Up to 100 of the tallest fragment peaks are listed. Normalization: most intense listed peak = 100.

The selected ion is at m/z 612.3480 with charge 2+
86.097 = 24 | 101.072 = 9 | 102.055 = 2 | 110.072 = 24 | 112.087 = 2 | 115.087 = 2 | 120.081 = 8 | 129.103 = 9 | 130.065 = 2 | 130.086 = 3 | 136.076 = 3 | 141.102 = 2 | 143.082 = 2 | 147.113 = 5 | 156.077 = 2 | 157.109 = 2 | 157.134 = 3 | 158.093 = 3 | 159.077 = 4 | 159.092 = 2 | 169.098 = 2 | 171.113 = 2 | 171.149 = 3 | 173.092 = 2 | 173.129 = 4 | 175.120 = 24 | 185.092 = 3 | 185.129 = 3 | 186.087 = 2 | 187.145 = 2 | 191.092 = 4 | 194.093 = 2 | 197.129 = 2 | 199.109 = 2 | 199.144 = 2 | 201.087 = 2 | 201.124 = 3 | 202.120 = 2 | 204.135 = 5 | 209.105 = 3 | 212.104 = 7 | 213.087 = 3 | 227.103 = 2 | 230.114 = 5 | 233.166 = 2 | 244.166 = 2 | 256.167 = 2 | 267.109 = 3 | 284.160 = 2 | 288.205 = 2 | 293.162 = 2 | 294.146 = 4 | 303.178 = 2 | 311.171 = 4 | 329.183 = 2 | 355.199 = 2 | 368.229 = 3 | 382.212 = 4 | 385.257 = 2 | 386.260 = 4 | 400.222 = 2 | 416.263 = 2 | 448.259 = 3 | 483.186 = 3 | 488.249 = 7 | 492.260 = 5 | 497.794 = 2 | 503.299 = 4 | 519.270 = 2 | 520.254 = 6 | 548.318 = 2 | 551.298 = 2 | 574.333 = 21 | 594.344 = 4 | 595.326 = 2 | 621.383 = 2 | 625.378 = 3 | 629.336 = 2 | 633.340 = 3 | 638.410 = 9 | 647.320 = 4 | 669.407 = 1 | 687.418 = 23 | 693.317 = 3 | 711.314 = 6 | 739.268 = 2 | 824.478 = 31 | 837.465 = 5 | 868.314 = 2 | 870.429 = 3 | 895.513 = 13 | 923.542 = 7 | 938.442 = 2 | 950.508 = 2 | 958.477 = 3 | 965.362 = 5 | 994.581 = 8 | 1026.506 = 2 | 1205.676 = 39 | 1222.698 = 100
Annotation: 175.120 y1 +R | 303.178 y3 +GA | 416.263 y4 +L | 503.299 y5 +S | 574.333 y6 +A | 687.418 y7 +L | 824.478 y8 +H | 895.513 y9 +A | 448.259 y9(2+) | 994.581 y10 +V | 497.794 y10(2+) | 548.318 y11(2+) +T | 230.114 b2 +QT | 329.183 b3 +V | 400.222 b4 +A | 157.109 y1-H2O | 158.093 y1-NH3 | 669.407 y7-H2O | 212.104 b2-H2O | 213.087 b2-NH3 | 311.171 b3-H2O | 382.212 b4-H2O | 519.270 b5-H2O | 520.254 b5-NH3 | 633.340 b6-NH3 | 101.072 a1 | 202.120 a2 | 157.134 internal LA-CO | 159.077 internal AS | 171.113 internal VA | 173.129 internal TV-CO | 185.129 internal LA | 201.124 internal TV | 209.105 internal AH | 86.097 imm. L/I | 110.072 imm. H | 112.087 imm. R-NH3
Suggested sequence: QTVAHLASLGAR
ID confidence: very high, 99%
Competing matches: n/a
Modified residues: none
Chemical formula: C52H90N18O16
Monoisotopic mass: 1222.6782 Da
Mass error: +2.6 ppm
Matched intensity: 45%
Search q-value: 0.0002
Protein's organism: Streptomyces rimosus

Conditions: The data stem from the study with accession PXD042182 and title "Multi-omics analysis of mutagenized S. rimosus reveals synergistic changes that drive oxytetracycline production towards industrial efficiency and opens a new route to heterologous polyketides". organism=Streptomyces rimosus subsp. rimosus. Experimental condition: material: cells. The peptides come from proteins digested with trypsin. Run on Q Exactive HF. Fragments with a clear isotope pattern were recalculated as singly charged ions.